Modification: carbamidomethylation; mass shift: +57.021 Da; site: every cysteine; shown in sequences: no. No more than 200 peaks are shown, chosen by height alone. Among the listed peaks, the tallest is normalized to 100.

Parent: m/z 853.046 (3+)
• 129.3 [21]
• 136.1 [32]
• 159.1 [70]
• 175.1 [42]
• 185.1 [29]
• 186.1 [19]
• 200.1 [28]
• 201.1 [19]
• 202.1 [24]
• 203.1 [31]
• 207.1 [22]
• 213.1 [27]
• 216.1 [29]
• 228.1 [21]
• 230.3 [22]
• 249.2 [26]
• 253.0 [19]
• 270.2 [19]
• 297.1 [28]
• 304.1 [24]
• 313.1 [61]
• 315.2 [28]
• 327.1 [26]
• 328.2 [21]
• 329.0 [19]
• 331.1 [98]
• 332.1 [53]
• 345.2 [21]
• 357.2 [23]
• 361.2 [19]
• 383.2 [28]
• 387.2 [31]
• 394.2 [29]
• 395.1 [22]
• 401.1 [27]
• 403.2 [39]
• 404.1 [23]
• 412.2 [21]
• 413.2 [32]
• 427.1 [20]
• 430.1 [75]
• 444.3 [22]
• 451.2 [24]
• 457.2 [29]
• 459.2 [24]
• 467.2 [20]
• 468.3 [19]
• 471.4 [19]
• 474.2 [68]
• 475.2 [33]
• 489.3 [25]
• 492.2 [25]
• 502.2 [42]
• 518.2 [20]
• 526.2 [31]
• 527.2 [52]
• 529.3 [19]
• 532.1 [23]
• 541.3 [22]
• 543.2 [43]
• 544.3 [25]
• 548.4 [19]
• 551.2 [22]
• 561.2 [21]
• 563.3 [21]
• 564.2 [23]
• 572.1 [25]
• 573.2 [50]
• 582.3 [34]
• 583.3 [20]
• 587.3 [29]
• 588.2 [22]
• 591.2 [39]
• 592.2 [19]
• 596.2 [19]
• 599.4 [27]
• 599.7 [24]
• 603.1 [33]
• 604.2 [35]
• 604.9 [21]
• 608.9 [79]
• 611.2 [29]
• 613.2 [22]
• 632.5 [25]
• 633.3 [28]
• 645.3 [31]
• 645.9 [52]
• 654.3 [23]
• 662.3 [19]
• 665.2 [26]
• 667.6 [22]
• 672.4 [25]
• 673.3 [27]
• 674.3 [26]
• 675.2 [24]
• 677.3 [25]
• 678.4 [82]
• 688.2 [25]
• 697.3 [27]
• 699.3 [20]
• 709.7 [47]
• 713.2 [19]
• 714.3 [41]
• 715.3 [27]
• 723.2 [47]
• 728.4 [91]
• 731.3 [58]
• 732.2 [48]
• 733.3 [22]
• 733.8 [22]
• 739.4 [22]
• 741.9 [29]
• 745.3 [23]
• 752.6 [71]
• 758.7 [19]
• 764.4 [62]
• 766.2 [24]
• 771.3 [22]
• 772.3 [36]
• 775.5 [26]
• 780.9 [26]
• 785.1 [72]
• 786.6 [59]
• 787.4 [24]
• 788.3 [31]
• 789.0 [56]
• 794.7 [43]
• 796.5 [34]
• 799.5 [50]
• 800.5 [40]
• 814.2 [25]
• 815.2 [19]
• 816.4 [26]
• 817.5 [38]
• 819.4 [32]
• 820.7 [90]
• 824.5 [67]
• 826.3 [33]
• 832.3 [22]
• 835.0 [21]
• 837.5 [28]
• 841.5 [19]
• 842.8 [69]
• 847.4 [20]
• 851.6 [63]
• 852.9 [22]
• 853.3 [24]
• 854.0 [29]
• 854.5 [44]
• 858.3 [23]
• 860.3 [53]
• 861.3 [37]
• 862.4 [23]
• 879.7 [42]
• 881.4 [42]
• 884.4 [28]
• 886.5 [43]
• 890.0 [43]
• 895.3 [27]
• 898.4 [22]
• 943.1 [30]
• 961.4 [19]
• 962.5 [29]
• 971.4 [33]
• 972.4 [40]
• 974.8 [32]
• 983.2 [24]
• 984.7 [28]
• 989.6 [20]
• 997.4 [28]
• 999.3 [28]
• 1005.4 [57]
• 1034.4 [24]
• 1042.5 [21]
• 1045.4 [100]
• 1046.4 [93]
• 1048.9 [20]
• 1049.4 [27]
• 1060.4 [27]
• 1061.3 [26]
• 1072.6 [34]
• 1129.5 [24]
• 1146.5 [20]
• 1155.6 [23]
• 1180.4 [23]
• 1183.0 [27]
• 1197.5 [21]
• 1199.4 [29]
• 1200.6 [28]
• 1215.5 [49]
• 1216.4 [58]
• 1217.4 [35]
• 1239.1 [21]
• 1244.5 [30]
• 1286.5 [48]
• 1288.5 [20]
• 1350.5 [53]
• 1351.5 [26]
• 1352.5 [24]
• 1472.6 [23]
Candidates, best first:
  DSQVLYTDVWASM[+15.9949]GQEQEANNR | 0.99
PTMs: oxidation on M13; Calculated mass: 2556.1187 Da; Cleavages seen: 12 of 21; Protein: Ornithine carbamoyltransferase (Tery_1323, Q116D0); Location: 216-237; Protein's organism: Trichodesmium erythraeum; Residues the ladder does not order: D1-S2, Y6-W10, A11-M13, G14-Q15
Peak annotations:
136.1  imm. Y
159.1  imm. W
175.1  y1
203.1  b2
313.1  b3-H2O
331.1  b3
403.2  y3
430.1  b4
457.2  y4-NH3
474.2  y4
543.2  b5
603.1  y5
731.3  y6
860.3  y7
861.3  y7 M+1
1042.5  b18^2+
1045.4  y9
1350.5  y12
1351.5  y12 M+1

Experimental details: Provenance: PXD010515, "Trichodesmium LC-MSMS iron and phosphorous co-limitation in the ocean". This one is from Trichodesmium erythraeum IMS101. Conditions of this sample: strain: IMS101. For digestion, trypsin was used. The measurements were made on Orbitrap Fusion. Fragment m/z values are accurate only to about 0.5.